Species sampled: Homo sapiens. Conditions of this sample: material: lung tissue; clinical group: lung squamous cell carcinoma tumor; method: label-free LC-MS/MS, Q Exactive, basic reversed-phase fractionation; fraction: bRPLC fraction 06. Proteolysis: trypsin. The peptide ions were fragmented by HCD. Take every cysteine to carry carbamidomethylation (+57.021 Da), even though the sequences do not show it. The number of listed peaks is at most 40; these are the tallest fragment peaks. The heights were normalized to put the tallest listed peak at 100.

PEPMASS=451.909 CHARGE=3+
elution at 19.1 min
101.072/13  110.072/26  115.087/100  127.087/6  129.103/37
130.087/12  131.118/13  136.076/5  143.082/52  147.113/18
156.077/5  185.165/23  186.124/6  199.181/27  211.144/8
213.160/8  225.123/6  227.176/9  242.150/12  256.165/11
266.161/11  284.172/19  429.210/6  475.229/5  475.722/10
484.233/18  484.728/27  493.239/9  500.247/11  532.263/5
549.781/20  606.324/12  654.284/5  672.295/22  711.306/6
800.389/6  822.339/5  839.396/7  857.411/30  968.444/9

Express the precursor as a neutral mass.
It comes to 1352.705 Da, via (m/z − 1.00728) × 3.

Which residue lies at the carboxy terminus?
Lysine (K).

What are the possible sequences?
  (carb)-VLLQGKGDSEHK (99%)

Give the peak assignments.
- y1 +K, 147.113
- y2 +H, 284.172
- y4 +SE, 500.247
- y6 +GD, 672.295
- y7 +K, 800.389
- y8 +G, 857.411
- y8^2, 429.210
- y9^2 +Q, 493.239
- y10^2 +L, 549.781
- y11^2 +L, 606.324
- b1 +(carb)-V, 143.082
- b2 +L, 256.165
- y1-18, 129.103
- y1-17, 130.087
- y2-18, 266.161
- y6-18, 654.284
- y8-18, 839.396
- y9-17, 968.444
- y9-18^2, 484.233
- y9-17^2, 484.728
- a1, 115.087
- int GK, 186.124
- int LL-28, 199.181
- int LL, 227.176
- int LQ, 242.150
- immonium Q, 101.072
- immonium H, 110.072

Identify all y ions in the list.
y1, y2, y4, y6, y7, y8, y9, y10 and y11.

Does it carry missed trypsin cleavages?
missed=1; after K6.

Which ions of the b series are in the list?
b1 and b2.